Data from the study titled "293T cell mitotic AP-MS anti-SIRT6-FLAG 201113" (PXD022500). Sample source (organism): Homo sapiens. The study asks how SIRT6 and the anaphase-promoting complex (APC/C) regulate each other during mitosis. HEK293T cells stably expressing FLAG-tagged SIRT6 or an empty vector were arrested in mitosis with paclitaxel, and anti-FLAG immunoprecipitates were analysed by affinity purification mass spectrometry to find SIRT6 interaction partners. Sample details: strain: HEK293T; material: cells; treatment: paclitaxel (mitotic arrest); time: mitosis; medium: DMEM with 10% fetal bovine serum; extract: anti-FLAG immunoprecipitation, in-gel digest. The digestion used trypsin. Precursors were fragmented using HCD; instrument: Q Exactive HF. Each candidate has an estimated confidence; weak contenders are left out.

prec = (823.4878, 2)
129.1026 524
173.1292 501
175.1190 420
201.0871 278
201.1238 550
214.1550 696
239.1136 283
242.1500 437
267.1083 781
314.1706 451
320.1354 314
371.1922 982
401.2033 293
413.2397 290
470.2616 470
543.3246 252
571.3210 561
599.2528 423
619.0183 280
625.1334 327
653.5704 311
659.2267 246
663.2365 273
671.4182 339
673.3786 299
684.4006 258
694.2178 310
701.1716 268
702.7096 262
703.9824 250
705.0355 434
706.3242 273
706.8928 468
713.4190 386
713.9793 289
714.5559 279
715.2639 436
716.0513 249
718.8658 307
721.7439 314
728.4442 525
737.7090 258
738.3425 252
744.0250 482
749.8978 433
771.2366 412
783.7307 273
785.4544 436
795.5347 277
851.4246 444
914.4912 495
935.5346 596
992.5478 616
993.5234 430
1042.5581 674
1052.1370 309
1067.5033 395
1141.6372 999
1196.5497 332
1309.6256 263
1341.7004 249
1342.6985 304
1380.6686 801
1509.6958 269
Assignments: 935.5346: y8; 242.1500: b2; 371.1922: b3; 470.2616: b4; 129.1026: y1-H2O; 214.1550: a2
Best hit: [+57.0215]-ALEVIKPAHILQEK
Assignment confidence: outside chance, 25%
Measured neutral mass: 1644.961 Da